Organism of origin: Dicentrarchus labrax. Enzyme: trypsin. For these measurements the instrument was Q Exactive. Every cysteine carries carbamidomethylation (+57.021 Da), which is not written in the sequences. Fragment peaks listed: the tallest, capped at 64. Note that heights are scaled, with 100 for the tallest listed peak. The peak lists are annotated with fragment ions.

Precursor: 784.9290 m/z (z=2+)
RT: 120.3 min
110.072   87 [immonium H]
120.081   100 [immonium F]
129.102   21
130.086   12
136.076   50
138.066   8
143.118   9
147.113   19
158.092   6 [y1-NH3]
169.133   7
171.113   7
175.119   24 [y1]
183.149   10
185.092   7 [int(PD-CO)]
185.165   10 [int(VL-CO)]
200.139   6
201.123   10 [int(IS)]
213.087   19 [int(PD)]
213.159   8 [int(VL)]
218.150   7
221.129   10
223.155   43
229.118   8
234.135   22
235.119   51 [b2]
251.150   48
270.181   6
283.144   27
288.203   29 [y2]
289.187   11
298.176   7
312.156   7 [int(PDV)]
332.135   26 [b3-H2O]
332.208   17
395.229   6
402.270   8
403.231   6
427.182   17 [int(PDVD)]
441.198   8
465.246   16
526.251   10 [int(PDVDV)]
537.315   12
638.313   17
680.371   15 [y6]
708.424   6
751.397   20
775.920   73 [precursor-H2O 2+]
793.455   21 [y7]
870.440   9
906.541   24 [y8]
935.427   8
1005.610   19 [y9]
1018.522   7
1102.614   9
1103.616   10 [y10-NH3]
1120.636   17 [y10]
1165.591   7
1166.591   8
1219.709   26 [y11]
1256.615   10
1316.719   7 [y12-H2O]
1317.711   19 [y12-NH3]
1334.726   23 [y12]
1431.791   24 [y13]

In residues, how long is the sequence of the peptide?
The peptide is 14 residues long.

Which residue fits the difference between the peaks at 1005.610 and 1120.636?
That is a gap of 115.026, so it matches aspartate (D) (residue mass 115.027).

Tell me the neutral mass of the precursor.
1567.843 Da; that is (m/z − 1.00728) times 2.

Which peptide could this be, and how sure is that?
HPDVDVLISFASLR
Match probability: 99%
Looks chimeric with: HLVDPIDDLFIAAK, 2+, precursor 783.93. Ions: 147.113 -> y1; 218.150 -> y2; 251.150 -> b2; 289.187 -> y3; 402.270 -> y4; 465.246 -> b4; 1018.522 -> b9; 1102.614 -> y10; 1165.591 -> b10